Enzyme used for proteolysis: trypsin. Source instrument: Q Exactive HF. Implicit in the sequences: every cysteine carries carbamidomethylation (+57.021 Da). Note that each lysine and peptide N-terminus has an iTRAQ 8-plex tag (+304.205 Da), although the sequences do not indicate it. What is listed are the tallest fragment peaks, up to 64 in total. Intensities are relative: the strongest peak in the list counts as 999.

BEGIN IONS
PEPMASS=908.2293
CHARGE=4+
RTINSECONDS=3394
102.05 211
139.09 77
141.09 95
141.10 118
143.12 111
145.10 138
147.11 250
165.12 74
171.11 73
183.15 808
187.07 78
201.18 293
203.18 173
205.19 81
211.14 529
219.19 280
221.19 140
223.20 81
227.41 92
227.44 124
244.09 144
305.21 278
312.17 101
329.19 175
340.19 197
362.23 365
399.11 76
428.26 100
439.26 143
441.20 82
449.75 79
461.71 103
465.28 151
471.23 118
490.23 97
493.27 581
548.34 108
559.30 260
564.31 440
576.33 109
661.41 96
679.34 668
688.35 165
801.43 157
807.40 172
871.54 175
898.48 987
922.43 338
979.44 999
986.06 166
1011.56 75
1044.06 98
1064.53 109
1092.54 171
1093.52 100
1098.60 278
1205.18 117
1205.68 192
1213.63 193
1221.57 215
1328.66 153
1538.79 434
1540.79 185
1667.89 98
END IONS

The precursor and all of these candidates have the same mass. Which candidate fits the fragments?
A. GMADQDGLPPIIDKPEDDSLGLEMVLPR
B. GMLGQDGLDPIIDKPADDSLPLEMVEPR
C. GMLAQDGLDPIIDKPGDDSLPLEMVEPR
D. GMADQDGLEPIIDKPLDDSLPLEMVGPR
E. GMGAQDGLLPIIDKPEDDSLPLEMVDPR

Option: D; peptide: GMADQDGLEPIIDKPLDDSLPLEMVGPR.

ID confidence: confident, 99%
Assignments:
m/z 329.19: y3
m/z 428.26: y4
m/z 559.30: y5
m/z 688.35: y6
m/z 801.43: y7
m/z 898.48: y8
m/z 449.75: y8++
m/z 1011.56: y9
m/z 1098.60: y10
m/z 1213.63: y11
m/z 1328.66: y12
m/z 1538.79: y14
m/z 986.06: y15++
m/z 1205.18: y19++
m/z 362.23: b1
m/z 493.27: b2
m/z 564.31: b3
m/z 679.34: b4
m/z 807.40: b5
m/z 922.43: b6
m/z 979.44: b7
m/z 1092.54: b8
m/z 1221.57: b9
m/z 312.17: y3-NH3
m/z 465.28: a2
m/z 1064.53: a8
m/z 143.12: GL-CO internal
m/z 171.11: GL internal
m/z 183.15: PI-CO internal
m/z 187.07: AD internal
m/z 211.14: PI internal
m/z 244.09: DQ internal
m/z 340.19: LEP internal
m/z 439.26: PIID internal
m/z 441.20: PLDD internal
m/z 471.23: PLEM internal
m/z 548.34: DK internal
m/z 102.05: Imm-E
m/z 1205.68: y19++ 13C